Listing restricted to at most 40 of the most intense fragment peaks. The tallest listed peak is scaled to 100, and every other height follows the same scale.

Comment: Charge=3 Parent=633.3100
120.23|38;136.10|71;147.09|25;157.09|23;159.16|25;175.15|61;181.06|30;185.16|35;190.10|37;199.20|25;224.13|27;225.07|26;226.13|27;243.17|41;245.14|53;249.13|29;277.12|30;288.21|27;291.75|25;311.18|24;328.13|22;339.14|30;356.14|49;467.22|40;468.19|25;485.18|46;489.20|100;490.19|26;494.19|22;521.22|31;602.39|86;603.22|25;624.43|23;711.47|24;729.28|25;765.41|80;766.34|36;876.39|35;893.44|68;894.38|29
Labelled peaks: y4 489.20, y5 602.39, y6 765.41, Imm-Y 136.10, y7 893.44, y1 175.15, y4++ 245.14, b3 356.14, b4 485.18, b2 243.17, b4-H2O 467.22, Imm-F 120.23, y6 isotope 766.34, b7 876.39, b3-NH3 339.14, y7 isotope 894.38, b2-NH3 226.13, y2 288.21, y4 isotope 490.19, y5 isotope 603.22, b6 729.28, b5++ 291.75, y1-H2O 157.09, a3 328.13, b8-H2O++ 494.19
Top hit: QNLEPM(+15.99)FEQYISNLR
Confidence in the match: confident
Monoisotopic mass: 1896.9040 Da
Error: +2.2 ppm
Bond coverage: 12 of 14
Neutral mass: 1896.908 Da

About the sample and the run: organism=Mus musculus. These spectra were measured on Orbitrap Fusion Lumos. Low-resolution MS/MS; allow 0.5 m/z on fragment masses.